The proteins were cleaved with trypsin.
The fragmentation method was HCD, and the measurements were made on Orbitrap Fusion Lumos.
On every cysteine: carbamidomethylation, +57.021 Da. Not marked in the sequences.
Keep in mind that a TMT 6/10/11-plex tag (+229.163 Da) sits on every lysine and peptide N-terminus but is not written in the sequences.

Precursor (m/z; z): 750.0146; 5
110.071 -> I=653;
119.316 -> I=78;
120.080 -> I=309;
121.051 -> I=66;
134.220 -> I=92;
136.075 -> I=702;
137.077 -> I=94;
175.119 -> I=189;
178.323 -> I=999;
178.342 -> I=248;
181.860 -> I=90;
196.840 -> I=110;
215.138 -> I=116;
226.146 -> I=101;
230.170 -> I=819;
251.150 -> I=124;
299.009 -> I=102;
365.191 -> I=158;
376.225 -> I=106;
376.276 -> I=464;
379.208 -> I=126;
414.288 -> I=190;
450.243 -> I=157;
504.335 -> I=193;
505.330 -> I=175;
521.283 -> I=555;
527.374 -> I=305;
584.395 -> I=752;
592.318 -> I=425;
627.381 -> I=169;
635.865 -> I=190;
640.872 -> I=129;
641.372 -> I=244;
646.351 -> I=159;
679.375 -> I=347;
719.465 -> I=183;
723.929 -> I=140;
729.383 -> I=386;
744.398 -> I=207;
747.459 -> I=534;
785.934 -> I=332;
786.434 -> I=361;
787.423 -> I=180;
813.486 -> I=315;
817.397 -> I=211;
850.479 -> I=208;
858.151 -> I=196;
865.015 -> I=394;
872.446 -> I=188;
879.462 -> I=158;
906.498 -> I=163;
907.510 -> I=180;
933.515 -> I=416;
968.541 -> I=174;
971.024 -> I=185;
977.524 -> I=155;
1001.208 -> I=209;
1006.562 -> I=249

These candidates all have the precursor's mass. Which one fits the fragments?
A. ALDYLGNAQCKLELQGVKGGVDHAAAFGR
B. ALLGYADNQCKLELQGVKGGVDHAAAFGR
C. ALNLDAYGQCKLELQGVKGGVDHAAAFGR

Candidate B, ALLGYADNQCKLELQGVKGGVDHAAAFGR.

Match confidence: 99%
Peak identities: 110.071 immonium H, 120.080 immonium F, 136.075 immonium Y, 137.077 immonium Y iso1, 175.119 y1, 230.170 tag ion, 365.191 y7²⁺, 379.208 y3, 414.288 b2, 450.243 y4, 521.283 y5, 527.374 b3, 584.395 b4, 592.318 y6, 646.351 int(QCK), 719.465 a5, 729.383 y7, 747.459 b5, 785.934 y14²⁺, 786.434 y14²⁺ iso1, 906.498 y16²⁺, 933.515 b7, 971.024 y17²⁺, 1006.562 b22³⁺